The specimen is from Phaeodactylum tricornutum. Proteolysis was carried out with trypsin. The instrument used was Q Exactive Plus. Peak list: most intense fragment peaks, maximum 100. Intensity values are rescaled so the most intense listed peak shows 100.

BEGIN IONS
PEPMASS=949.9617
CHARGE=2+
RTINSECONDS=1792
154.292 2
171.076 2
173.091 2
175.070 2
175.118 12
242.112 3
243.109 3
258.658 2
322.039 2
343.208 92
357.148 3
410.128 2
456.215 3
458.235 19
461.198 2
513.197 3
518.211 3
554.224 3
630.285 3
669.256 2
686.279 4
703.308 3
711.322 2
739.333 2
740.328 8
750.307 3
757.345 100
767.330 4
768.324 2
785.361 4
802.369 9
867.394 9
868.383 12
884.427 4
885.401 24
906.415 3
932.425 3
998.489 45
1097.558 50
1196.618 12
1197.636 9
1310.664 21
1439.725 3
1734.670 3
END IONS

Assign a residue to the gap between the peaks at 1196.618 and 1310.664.
The residue matching the gap of 114.046 is asparagine (N), residue mass 114.043.

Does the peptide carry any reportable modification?
No modification to report.

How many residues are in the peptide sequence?
18 residues in total.

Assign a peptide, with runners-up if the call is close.
ATSSNQNVVLQPSDDPAR - secure, 99%

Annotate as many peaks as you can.
  173.091 b2
  175.070 int(SS)
  175.118 y1
  242.112 b3-H2O
  243.109 int(NQ)
  343.208 y3
  458.235 y4
  461.198 b5
  686.279 b7-NH3
  739.333 y7-H2O
  740.328 y7-NH3
  757.345 y7
  802.369 b8
  867.394 y8-H2O
  868.383 y8-NH3
  885.401 y8
  998.489 y9
  1097.558 y10
  1196.618 y11
  1310.664 y12

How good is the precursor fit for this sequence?
The calculated m/z comes out at 949.9638, for an error of -2.2 ppm.